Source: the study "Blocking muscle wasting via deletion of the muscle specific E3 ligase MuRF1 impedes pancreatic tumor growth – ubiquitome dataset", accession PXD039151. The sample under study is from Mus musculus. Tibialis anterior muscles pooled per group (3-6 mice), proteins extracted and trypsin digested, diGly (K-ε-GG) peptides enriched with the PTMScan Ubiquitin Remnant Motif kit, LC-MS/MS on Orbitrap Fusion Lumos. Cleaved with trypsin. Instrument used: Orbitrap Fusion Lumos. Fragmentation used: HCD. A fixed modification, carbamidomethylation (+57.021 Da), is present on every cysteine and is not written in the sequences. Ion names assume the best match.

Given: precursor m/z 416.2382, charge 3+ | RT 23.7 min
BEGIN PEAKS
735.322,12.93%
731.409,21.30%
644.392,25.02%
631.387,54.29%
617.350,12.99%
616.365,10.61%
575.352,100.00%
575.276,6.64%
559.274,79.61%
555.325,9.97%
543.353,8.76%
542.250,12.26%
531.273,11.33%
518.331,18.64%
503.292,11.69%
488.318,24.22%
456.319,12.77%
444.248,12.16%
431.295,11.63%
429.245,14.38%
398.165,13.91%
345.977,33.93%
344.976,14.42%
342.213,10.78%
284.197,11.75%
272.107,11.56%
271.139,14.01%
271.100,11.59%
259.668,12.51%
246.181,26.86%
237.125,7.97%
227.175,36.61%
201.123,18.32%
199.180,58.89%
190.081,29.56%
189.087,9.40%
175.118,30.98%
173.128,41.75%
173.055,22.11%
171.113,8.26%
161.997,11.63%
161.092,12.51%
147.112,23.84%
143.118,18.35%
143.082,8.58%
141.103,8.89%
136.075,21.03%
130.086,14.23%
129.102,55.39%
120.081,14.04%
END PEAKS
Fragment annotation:
y4: 575.352
b5: 559.274
y1-H2O: 129.102
y2: 246.181
y3: 488.318
y1: 147.112
internal-SK(+114.04)V: 429.245
y1-NH3: 130.086
b5-H2O²⁺: 271.139
b5-NH3: 542.250
b4: 444.248
Match: KVTDDISK(+114.04)VK - 0.99
Molecular formula: C53H95N15O19 | Calculated mass: 1245.6929 Da | Mass error: -0.1 ppm | From protein: Nebulin (Neb, A0A571BF58) | Residues: 6015-6024 | Organism: Mus musculus | Precursor neutral mass: 1245.693 Da